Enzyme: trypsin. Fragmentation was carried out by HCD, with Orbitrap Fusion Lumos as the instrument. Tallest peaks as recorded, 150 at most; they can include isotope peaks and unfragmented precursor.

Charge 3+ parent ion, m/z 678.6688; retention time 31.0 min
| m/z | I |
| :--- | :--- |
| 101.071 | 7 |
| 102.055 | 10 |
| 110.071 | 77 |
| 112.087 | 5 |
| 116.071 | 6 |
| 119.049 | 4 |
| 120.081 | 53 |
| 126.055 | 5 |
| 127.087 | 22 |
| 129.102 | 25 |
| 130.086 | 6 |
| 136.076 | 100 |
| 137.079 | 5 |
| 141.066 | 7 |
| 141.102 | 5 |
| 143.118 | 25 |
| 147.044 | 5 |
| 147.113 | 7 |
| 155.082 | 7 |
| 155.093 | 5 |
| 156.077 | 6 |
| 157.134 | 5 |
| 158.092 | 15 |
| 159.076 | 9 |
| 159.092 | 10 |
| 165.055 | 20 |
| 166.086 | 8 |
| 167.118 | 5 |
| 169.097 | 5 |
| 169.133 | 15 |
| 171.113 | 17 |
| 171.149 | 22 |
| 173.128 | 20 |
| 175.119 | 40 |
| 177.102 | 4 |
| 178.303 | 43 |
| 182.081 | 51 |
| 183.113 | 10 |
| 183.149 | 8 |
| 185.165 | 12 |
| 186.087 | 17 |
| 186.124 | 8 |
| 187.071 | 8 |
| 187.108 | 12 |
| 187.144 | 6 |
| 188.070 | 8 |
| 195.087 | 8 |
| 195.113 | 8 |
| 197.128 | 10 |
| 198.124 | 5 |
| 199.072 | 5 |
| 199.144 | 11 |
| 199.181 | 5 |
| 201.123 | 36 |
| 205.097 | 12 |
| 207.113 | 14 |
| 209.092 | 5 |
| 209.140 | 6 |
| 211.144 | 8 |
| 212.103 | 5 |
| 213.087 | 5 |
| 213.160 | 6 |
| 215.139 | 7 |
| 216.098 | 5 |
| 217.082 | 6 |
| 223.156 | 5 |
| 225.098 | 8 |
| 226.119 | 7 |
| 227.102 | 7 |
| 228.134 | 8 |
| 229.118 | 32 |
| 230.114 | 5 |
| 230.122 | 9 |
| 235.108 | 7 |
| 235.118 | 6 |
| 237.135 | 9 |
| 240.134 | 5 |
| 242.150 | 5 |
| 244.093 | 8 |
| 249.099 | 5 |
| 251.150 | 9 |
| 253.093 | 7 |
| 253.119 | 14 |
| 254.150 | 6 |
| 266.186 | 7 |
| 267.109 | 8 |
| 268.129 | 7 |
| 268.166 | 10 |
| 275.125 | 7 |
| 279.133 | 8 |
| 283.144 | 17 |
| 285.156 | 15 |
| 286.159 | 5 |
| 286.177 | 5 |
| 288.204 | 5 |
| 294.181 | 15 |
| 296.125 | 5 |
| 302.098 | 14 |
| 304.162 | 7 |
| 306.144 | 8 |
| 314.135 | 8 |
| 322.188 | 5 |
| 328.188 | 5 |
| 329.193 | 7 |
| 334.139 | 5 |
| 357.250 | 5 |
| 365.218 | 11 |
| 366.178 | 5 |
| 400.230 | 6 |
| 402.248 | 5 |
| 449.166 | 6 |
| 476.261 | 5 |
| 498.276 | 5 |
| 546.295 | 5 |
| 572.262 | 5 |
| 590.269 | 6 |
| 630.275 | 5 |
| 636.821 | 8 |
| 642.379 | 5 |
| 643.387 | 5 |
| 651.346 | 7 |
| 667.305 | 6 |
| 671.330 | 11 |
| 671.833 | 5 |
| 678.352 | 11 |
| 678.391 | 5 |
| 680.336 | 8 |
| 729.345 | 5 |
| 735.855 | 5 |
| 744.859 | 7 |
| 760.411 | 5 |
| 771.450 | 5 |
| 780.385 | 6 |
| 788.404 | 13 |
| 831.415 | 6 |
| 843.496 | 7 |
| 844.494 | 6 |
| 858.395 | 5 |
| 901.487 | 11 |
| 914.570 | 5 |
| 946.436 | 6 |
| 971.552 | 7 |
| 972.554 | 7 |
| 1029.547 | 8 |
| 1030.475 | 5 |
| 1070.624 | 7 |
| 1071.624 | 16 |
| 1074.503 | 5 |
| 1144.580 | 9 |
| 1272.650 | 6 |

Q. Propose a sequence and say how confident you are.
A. VVSIDHHLQDQSEPPVAY
Confidence in the match: 99%

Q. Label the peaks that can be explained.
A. Imm-Q (101.071) | Imm-E (102.055) | Imm-H (110.071) | Imm-Y (136.076) | Imm-Y iso1 (137.079) | a2 (171.149) | y1 (182.081) | b2 (199.144) | y2-H2O (235.108) | y2 (253.119) | b3-H2O (268.166) | b3 (286.177) | int. PPV (294.181) | int. SEP-H2O (296.125) | int. SEP (314.135) | int. PPVA (365.218) | int. IDH (366.178) | y5 (546.295) | b11++ (636.821) | b6 (651.346) | b12-H2O++ (671.330) | b12-H2O++ iso1 (671.833) | b12++ (680.336) | b13-H2O++ (735.855) | b13++ (744.859) | a7 (760.411) | b7 (788.404) | b8 (901.487) | b9 (1029.547) | b10 (1144.580)